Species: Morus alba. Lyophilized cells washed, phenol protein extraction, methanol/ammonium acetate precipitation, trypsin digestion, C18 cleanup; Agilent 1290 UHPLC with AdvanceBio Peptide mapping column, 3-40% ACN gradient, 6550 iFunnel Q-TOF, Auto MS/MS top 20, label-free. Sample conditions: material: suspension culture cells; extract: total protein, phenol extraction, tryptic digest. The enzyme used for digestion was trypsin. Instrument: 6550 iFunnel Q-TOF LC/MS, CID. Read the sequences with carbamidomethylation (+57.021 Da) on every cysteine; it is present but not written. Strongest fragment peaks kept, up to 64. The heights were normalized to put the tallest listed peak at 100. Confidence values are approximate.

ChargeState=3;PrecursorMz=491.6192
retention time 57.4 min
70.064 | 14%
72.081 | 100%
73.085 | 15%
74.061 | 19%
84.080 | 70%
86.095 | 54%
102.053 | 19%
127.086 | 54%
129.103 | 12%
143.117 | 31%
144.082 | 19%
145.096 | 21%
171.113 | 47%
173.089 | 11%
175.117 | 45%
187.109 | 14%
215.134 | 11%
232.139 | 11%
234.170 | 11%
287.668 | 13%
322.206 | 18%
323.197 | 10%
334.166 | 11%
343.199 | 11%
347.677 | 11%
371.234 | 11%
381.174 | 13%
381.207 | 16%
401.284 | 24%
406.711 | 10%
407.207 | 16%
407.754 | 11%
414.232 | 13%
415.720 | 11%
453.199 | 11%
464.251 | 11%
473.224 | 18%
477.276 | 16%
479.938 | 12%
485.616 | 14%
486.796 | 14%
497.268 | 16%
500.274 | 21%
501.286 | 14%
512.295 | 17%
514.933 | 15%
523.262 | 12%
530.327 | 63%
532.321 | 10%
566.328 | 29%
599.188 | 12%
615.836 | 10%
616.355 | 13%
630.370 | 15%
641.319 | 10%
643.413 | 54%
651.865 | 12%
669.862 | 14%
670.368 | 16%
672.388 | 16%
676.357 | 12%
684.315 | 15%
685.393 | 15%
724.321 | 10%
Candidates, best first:
1) VAATASTGK(carb)LELLR	0.90
Modified residues: carbamylation on K9
Formula: C63H113N19O21
Precursor error: -0.0 ppm
Matched intensity: 48%
Cleavages seen: 10 of 13
Neutral mass: 1471.836 Da
Explained peaks: 72.081 (V immonium); 73.085 (V immonium iso1); 74.061 (T immonium); 86.095 (L/I immonium); 102.053 (E immonium); 143.117 (a2+); 171.113 (b2+); 175.117 (y1+); 322.206 (y5++); 343.199 (b4+); 401.284 (y3+); 406.711 (b9-H2O++); 407.207 (b9-NH3++); 407.754 (y6++); 414.232 (b5+); 415.720 (b9++); 485.616 (parent-H2O+++); 486.796 (y8++); 530.327 (y4+); 616.355 (y11++); 641.319 (b8-H2O+); 643.413 (y5+); 651.865 (y12++)